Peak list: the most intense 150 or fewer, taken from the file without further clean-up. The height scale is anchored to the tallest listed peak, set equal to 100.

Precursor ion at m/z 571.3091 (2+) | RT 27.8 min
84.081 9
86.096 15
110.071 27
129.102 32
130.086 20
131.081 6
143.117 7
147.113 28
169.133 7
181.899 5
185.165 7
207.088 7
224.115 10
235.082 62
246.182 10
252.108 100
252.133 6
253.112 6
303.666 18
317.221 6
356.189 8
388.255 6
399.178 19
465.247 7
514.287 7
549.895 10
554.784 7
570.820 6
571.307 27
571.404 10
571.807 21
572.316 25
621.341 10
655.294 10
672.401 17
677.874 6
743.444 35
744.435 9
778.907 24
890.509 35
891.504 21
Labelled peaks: 147.113 (y1) | 246.182 (y2) | 317.221 (y3) | 388.255 (y4) | 672.401 (y7) | 743.444 (y8) | 890.509 (y9) | 514.287 (y10(2+)) | 252.108 (b2) | 399.178 (b3) | 655.294 (b6) | 129.102 (y1-H2O) | 130.086 (y1-NH3) | 235.082 (b2-NH3) | 224.115 (a2) | 571.307 (p(2+)) | 84.081 (immonium K-NH3) | 110.071 (immonium H) | 253.112 (b2 M+1) | 571.807 (p(2+) M+1)
Match: NHFAGQVAAVK
Reliability: near certain, 99%
Next best: none
PTMs: none
Molecular formula: C51H80N16O14
Calculated mass: 1140.6040 Da
Bond coverage: 9 of 10
Observed mass: 1140.604 Da
Order not shown by the fragments: G5-Q6

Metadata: The sample analysed here came from Burkholderia sp. H5.7(2011). Sample conditions: strain: SRS-46; genome: SAMN08567954; material: cells; treatment: untreated (no uranium); dose: 0 µM uranium; time: 1 day; medium: 4 M medium with 0.04% yeast extract. Peptides were produced with trypsin as the protease. Mass spectrometer used: Q Exactive.